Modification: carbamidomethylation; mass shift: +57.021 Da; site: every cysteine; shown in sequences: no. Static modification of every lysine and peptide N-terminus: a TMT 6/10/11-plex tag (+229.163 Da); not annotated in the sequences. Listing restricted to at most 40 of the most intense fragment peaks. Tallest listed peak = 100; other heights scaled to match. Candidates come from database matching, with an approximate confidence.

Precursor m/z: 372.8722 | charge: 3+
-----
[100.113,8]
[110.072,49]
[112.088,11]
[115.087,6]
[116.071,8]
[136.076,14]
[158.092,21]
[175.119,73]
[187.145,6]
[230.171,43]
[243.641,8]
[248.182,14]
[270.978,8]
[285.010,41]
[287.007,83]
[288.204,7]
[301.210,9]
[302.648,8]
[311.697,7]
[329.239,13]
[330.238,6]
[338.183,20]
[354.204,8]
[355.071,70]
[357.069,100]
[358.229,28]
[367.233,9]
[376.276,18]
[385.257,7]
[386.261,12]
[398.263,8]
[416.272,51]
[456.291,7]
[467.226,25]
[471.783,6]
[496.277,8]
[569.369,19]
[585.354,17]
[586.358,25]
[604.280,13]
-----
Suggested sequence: VSPHEYR - 0.99
Modified residues: only the fixed ones | Mass error: +1.9 ppm | Intensity explained: 39% | Cleavages seen: 6 of 6 | Source protein: F-box and WD-40 domain protein 17 (Fbxw17, D3Z9G1) | Protein positions: 105-111 | Protein's organism: Rattus norvegicus | Cleavage: one end was not made by the enzyme | Order not shown by the fragments: none
Assignments:
- imm(H), 110.072
- imm(R-NH3), 112.088
- imm(Y), 136.076
- y1-NH3+, 158.092
- y1+, 175.119
- whole tag, 230.171
- y4++, 302.648
- b1+, 329.239
- y2+, 338.183
- b2-H2O+, 398.263
- b2+, 416.272
- y3+, 467.226
- y4+, 604.280

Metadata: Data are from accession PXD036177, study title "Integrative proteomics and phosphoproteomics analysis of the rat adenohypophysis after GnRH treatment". Species: Rattus norvegicus. Sample details: material: adenohypophysis; multiplexed conditions: negative control and GnRH (gonadorelin) treated. The digest was prepared with trypsin. Recorded with HCD fragmentation (instrument: Q Exactive HF).